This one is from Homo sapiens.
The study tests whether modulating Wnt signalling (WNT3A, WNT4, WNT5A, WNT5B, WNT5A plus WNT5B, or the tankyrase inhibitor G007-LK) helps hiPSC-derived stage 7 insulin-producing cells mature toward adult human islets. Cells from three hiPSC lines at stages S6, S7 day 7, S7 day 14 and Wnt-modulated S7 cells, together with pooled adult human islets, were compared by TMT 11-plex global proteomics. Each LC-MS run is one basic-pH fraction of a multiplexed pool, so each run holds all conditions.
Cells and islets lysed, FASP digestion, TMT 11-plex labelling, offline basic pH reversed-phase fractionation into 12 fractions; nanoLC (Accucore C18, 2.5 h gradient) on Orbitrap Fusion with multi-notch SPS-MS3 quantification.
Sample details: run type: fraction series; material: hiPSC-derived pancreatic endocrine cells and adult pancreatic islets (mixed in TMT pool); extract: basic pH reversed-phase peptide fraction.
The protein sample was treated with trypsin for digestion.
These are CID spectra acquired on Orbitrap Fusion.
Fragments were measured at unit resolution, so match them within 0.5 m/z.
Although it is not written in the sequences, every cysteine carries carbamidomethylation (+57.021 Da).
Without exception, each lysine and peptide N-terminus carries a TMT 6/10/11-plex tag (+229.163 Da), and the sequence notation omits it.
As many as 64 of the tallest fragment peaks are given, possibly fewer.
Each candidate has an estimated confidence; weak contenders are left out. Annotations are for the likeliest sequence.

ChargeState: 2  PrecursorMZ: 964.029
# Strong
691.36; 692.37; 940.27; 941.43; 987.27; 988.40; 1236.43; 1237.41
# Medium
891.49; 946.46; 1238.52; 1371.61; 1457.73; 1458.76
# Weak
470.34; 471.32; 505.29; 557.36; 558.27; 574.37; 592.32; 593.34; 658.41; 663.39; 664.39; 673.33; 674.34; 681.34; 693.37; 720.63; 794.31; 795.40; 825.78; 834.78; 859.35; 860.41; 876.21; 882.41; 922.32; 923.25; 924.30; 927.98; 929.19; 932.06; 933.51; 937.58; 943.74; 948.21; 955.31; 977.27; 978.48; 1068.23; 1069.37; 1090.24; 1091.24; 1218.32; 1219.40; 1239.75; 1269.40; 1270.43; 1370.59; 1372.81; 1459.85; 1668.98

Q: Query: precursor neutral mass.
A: 1926.043 Da = 2 × (m/z − 1.00728).

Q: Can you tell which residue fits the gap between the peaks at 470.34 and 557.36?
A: Gap of 87.02 observed, consistent with residue mass 87.03 for serine (S).

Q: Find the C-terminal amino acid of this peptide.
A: Q, glutamine.

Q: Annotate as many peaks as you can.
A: y4 = 470.34 | y5 = 557.36 | y6 = 658.41 | y9 = 940.27 | y12 = 1236.43 | b2 = 505.29 | b3 = 592.32 | b4 = 691.36 | b6 = 859.35 | b7 = 987.27 | b10 = 1269.40 | b11 = 1370.59 | b12 = 1457.73 | y9-H2O = 922.32 | b3-H2O = 574.37 | b4-H2O = 673.33 | a4 = 663.39 | b4 M+1 = 692.37

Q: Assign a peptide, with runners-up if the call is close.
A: FQSVPAQPGQTSPLLQ - firm